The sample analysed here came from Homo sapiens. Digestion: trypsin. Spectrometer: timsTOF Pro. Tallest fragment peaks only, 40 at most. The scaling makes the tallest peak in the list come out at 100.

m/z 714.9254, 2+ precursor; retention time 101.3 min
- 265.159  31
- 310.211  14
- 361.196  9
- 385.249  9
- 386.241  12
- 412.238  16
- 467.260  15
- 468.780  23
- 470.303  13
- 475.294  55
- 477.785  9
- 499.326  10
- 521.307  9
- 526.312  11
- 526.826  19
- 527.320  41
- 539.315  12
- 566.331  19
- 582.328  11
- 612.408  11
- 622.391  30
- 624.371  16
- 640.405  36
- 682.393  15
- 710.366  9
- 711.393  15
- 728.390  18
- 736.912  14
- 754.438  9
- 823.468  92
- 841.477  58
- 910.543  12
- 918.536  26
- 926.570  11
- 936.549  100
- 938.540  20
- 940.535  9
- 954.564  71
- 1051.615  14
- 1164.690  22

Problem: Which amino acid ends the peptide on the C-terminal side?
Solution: Residue: phenylalanine (F).

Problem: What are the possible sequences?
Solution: LLSGVGIGGSIPIVF [99%]

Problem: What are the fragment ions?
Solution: b11-H2O = 936.549, b10-H2O = 823.468, b11 = 954.564, b10 = 841.477, y4 = 475.294, b6 = 527.320, b7 = 640.405, y2 = 265.159, b7-H2O = 622.391, b13 = 1164.690, int. PIV = 310.211, b12 = 1051.615, b5 = 470.303, a11 = 926.570, a7 = 612.408, a6 = 499.326, b9 = 754.438

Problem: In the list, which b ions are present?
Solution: b5, b6, b7, b9, b10, b11, b12 and b13.

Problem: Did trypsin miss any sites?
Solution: It has none.

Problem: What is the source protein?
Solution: Synaptic vesicle glycoprotein 2A (SV2A, Q7L0J3), residues 263 to 277.

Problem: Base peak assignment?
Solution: m/z 936.549 is b11-H2O: the first 11 residues (LLSGVGIGGSI), charge 1+ after loss of water.